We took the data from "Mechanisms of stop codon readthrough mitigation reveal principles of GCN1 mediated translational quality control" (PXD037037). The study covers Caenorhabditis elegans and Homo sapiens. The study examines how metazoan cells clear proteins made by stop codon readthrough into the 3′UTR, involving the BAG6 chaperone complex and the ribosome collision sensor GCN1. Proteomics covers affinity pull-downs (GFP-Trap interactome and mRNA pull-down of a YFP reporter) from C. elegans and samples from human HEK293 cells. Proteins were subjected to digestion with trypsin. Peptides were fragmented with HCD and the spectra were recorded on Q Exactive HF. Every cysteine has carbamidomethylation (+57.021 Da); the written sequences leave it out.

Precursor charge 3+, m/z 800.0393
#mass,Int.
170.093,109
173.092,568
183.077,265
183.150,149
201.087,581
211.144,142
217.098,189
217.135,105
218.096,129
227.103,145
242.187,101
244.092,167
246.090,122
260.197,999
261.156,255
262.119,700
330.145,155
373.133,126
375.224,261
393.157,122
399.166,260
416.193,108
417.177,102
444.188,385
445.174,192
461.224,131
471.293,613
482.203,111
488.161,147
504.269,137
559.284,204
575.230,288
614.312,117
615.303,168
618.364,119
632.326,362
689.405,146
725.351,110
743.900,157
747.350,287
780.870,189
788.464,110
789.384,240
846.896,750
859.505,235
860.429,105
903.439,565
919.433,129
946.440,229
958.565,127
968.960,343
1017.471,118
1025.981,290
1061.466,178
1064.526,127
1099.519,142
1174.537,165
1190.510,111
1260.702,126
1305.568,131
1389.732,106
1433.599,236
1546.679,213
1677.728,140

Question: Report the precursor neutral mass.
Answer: M = (m/z − 1.00728) × 3 = 2397.096 Da.

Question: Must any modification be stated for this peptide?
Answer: No, there is none to report.

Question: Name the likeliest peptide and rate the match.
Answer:
  EAFNMIDQNRDGFIDQEDLK (confidence 0.99)

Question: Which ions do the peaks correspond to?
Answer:
173.092 → a2+
183.077 → b2-H2O+
201.087 → b2+
218.096 → int(NM-CO)
242.187 → y2-H2O+
244.092 → int(DQ)
246.090 → int(NM)
260.197 → y2+
262.119 → int(FN)
330.145 → b3-H2O+
373.133 → int(DQE)
375.224 → y3+
393.157 → int(FNM)
444.188 → b4-H2O+
445.174 → b4-NH3+
488.161 → int(DQED)
504.269 → y4+
575.230 → b5-H2O+
614.312 → y5-H2O+
615.303 → y5-NH3+
632.326 → y5+
725.351 → y12++
747.350 → y6+
780.870 → y13-NH3++
789.384 → y13++
846.896 → y14++
860.429 → y7+
903.439 → y15++
968.960 → y16++
1017.471 → y17-NH3++
1025.981 → y17++
1064.526 → y9+
1099.519 → y18++
Probable co-eluting peptide: LPESNTVAVAFPINK (2+), giving b2+ 211.144, y2+ 261.156, y4+ 471.293, y5+ 618.364, y7+ 788.464, y8+ 859.505, y12+ 1260.702, y13+ 1389.732